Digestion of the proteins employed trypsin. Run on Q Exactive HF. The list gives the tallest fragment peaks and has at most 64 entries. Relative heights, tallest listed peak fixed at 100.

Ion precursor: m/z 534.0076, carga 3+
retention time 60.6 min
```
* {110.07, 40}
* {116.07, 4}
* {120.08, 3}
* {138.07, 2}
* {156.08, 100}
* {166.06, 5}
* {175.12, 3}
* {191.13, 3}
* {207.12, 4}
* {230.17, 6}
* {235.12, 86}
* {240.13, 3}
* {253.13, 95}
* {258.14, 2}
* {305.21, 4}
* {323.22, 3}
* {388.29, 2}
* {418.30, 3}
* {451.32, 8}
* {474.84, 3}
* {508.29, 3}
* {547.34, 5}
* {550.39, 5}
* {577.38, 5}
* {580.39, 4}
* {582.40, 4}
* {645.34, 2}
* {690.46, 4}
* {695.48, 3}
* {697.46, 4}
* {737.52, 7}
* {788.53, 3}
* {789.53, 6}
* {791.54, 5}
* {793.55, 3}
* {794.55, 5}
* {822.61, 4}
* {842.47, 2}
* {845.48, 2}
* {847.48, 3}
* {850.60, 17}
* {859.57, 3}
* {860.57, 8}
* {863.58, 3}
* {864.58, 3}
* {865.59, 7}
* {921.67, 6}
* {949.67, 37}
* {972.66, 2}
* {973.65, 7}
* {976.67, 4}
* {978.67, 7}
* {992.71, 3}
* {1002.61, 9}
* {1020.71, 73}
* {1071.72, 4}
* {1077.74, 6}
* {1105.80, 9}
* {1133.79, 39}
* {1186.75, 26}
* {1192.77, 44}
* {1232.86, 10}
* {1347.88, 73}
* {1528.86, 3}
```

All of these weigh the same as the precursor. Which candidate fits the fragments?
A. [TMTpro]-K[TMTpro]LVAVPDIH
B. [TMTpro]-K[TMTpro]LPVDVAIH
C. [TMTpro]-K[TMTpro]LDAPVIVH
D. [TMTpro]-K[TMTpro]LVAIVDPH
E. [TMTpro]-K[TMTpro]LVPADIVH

Option D: [TMTpro]-K[TMTpro]LVAIVDPH. Tally of matched b and y ions: 5 for A, 3 for B, 3 for C, 9 for D and 4 for E.

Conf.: very strong
Ions assigned:
imm(H): 110.07
y1-18: 138.07
y1: 156.08
y2-18: 235.12
y2: 253.13
tag ion: 305.21
b1: 737.52
a2: 822.61
y8-18: 845.48
b2: 850.60
a3: 921.67
b3: 949.67
a4: 992.71
b4: 1020.71
a5: 1105.80
b5: 1133.79
b6: 1232.86
b7: 1347.88